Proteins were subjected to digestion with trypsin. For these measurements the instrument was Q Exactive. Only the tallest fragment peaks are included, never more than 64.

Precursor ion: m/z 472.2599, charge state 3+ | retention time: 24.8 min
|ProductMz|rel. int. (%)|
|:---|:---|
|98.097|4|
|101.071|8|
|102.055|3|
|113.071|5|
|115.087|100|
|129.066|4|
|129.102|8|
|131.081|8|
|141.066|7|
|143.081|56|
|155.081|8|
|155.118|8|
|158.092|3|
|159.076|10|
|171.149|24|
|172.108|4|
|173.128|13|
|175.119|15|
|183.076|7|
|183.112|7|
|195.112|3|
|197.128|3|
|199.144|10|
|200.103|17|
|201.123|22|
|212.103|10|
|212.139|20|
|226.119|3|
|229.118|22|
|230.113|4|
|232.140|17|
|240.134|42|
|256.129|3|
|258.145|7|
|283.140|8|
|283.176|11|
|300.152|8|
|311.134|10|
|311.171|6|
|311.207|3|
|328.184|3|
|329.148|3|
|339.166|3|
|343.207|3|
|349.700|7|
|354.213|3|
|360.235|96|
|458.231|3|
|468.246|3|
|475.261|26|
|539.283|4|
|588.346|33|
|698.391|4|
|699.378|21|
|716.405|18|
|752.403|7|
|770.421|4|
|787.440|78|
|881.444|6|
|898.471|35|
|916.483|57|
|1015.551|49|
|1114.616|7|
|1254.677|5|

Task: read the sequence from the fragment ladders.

For precursor m/z 472.2599 and charge 3+: neutral mass 1413.758 Da.

The y ions, taken from the C-terminus, build up from water plus a proton (19.018):
y1 175.119: +156.101 = R
y2 232.140: +57.021 = G
y3 360.235: +128.095 = K
y4 475.261: +115.026 = D
y5 588.346: +113.085 = L/I
y6 716.405: +128.059 = Q
y7 787.440: +71.035 = A
y8 916.483: +129.043 = E
y9 1015.551: +99.068 = V
y10 1114.616: +99.065 = V
The gap from the last y ion to the whole peptide (MH+) is 300.15, which corresponds to a stretch that the mass alone does not identify

b ladder, read from the N-terminal end, beginning with a proton (1.007):
b2 143.081: +142.074 = maybe A + A
b3 200.103: +57.022 = G

From b 200.103, y 1114.616 and the neutral mass: 101.05 = T

These singly charged ions give only part of the sequence: [142.074]GTVVEAQLDKGR. L = Leu or Ile.

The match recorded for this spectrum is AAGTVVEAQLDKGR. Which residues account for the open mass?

142.074: AA, 142.074 by calculation
The peptide's calculated mass is 1413.758 Da.

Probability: 99%
Peak assignments:
- y1, 175.12
- y2, 232.14
- y3, 360.24
- y4, 475.26
- y5, 588.35
- y6, 716.41
- y7, 787.44
- y8, 916.48
- y9, 1015.55
- y10, 1114.62
- b2, 143.08
- b3, 200.10
- y1-NH3, 158.09
- y3-NH3, 343.21
- y4-NH3, 458.23
- y6-H2O, 698.39
- y6-H2O++, 349.70
- y7-NH3, 770.42
- y8-H2O, 898.47
- y12-H2O, 1254.68
- b4-H2O, 283.14
- a2, 115.09
- a3, 172.11
- AG internal, 129.07
- GT-CO internal, 131.08
- GT-H2O internal, 141.07
- GT internal, 159.08
- VV-CO internal, 171.15
- TV-CO internal, 173.13
- TV-H2O internal, 183.11
- VV internal, 199.14
- TV internal, 201.12
- AGT-H2O internal, 212.10
- VE internal, 229.12
- AGT internal, 230.11
- GTV-H2O internal, 240.13
- GTV internal, 258.15
- EAQ-H2O internal, 311.13
- VVE internal, 328.18
- EAQ internal, 329.15
- imm. Q, 101.07
- imm. E, 102.06